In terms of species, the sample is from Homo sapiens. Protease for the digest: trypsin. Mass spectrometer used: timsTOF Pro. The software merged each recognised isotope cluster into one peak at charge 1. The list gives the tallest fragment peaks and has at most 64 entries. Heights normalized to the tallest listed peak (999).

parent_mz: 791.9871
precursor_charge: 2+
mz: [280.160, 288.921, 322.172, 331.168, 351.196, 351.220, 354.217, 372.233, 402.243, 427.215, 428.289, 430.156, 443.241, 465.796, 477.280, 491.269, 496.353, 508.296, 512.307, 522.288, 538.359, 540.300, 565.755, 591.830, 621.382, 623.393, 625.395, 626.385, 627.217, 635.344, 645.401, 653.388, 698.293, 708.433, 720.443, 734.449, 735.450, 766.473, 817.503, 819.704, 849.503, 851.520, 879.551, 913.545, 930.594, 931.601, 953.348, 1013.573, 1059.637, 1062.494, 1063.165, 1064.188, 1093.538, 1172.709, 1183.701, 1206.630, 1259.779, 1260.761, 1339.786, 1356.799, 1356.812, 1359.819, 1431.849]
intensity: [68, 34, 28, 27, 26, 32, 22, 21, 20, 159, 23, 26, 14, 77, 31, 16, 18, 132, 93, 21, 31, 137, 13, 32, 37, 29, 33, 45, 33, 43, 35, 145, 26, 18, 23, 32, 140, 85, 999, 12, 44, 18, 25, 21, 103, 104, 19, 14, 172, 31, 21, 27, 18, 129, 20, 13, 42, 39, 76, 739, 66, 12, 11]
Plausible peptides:
* ILPSLELPVLHVPR (99%)
Molecular formula: C75H127N19O18 | Calculated monoisotopic mass: 1581.9606 Da | Mass error: -0.6 ppm | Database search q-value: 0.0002 | Protein match: Apolipoprotein B-100 (APOB, P04114) | Location: 3298-3311 | Residues the ladder does not order: P3-S4, H11-R14
Annotated peaks: 354.217 -> y3-NH3; 427.215 -> internal PSLE; 465.796 -> y8++; 491.269 -> y4-NH3; 508.296 -> y4; 540.300 -> internal PSLEL; 621.382 -> y5; 625.395 -> a6; 653.388 -> b6; 720.443 -> y6; 735.450 -> y13++; 766.473 -> b7; 817.503 -> y7; 913.545 -> y8-NH3; 930.594 -> y8; 931.601 -> y8 isotope; 1059.637 -> y9; 1172.709 -> y10; 1339.786 -> y12-NH3; 1356.799 -> y12